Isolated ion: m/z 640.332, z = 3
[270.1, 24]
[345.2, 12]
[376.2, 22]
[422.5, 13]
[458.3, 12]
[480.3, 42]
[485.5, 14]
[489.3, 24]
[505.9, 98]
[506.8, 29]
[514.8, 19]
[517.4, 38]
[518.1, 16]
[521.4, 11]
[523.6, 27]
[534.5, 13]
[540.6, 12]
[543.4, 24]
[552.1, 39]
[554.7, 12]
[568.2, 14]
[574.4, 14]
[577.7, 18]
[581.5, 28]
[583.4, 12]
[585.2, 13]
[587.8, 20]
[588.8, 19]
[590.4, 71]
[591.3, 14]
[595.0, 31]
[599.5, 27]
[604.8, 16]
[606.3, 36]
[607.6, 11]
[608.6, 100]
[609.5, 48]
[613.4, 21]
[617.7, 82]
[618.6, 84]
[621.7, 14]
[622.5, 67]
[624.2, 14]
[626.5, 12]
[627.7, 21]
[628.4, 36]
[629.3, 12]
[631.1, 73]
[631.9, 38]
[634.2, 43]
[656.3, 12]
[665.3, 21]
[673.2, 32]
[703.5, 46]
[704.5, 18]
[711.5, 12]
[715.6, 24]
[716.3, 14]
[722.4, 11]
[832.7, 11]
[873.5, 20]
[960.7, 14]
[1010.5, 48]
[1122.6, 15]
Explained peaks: 489.3 y5, 590.4 y6, 703.5 y7, 873.5 y9, 960.7 y10, 631.1 y13(2+), 480.3 b7(2+), 552.1 b9(2+), 665.3 b11(2+), 716.3 b12(2+), 514.8 b8-18(2+), 543.4 a3 or b9-18(2+), 591.3 y6 iso1, 704.5 y7 iso1
Best candidate: (+229.16)-GFHSGEDSGLITTAAAR
ID confidence: confident
Elemental formula: C79[13C]4H132N23[15N]O28 | Monoisotopic mass: 1917.9747 Da | Backbone bonds with an ion: 7 of 16 | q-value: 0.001 | Protein match: Dystonin (DST, Q03001) | Position in protein: 7461-7477 | Precursor neutral mass: 1917.974 Da | Order not fixed by the main ion series: G1-S4, G5-D7, T13-R17

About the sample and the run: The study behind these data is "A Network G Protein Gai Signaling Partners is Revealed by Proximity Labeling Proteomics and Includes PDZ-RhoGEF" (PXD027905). The material is from Homo sapiens. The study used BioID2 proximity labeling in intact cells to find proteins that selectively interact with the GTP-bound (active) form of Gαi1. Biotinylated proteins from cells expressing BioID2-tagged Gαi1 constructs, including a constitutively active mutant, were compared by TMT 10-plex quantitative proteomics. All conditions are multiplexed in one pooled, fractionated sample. Digested with trypsin. Note that the data were acquired on Orbitrap Fusion with CID fragmentation. Expect fragment mass errors of up to 0.5 m/z.